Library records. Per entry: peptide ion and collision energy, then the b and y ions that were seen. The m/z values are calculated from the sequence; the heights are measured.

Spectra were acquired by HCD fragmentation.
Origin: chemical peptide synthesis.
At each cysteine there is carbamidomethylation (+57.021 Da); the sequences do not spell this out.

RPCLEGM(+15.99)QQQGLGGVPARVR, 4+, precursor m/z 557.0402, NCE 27
• 254.1611:6 "b2"
• 299.6928:2 "y5(2+)"
• 308.8628:2 "y9(3+)"
• 357.1736:6 "b6(2+)"
• 370.5561:2 "y11(3+)"
• 377.7378:3 "y7(2+)"
• 406.2485:27 "y8(2+)"
• 413.2423:2 "y12(3+)"
• 414.1918:3 "b3"
• 430.6913:13 "b7(2+)"
• 455.9285:1 "y13(3+)"
• 462.7905:10 "y9(2+)"
• 491.3012:94 "y10(2+)"
• 494.7206:12 "b8(2+)"
• 504.9403:4 "y14(3+)"
• 527.2759:9 "b4"
• 555.3306:100 "y11(2+)"
• 558.7499:22 "b9(2+)"
• 598.3784:2 "y5"
• 604.6564:2 "y17(3+)"
• 619.3598:36 "y12(2+)"
• 622.7792:13 "b10(2+)"
• 651.2899:4 "b11(2+)"
• 656.3185:19 "b5"
• 683.3891:21 "y13(2+)"
• 713.3399:24 "b6"
• 785.4175:4 "y15(2+)"
• 849.9388:3 "y16(2+)"
• 860.3753:21 "b7"
• 988.4339:11 "b8"
• 1116.4924:3 "b9"